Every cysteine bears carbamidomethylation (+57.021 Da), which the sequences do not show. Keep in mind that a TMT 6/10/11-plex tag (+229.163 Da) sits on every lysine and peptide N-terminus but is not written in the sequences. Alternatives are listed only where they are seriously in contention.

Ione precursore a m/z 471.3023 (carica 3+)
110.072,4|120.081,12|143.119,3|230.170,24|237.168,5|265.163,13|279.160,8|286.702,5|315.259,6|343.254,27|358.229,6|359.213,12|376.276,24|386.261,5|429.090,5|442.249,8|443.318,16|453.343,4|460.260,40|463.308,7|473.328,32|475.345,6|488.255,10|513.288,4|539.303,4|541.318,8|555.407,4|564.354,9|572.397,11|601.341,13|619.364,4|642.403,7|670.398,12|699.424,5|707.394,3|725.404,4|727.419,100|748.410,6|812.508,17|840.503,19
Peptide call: ETPIGLVPK 0.99
Modifications: only the fixed ones
Calculated monoisotopic mass: 1410.8852 Da
Precursor mass error: -0.1 ppm
Explained intensity: 63%
Assignments:
110.072,4 ?|120.081,12 ?|143.119,3 ?|230.170,24 intact tag|237.168,5 y2(2+)|265.163,13 ?|279.160,8 ?|286.702,5 y3(2+)|315.259,6 ?|343.254,27 ?|358.229,6 ?|359.213,12 b1|376.276,24 y1|386.261,5 ?|429.090,5 ?|442.249,8 b2-H2O|443.318,16 ?|453.343,4 ?|460.260,40 b2|463.308,7 ?|473.328,32 y2|475.345,6 ?|488.255,10 ?|513.288,4 ?|539.303,4 b3-H2O|541.318,8 ?|555.407,4 ?|564.354,9 ?|572.397,11 y3|601.341,13 ?|619.364,4 ?|642.403,7 a4|670.398,12 b4|699.424,5 a5|707.394,3 ?|725.404,4 ?|727.419,100 b5|748.410,6 ?|812.508,17 a6|840.503,19 b6

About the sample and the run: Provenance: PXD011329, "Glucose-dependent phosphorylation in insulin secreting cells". The origin of the sample is Rattus norvegicus. Sample conditions: strain: INS-1E; material: cell lysate; medium: Krebs-Ringer bicarbonate HEPES buffer; multiplexed conditions: high glucose 16.7 mM and low glucose 2.5 mM at 5, 30 and 60 min. Protease: trypsin. Instrument = LTQ Orbitrap Elite.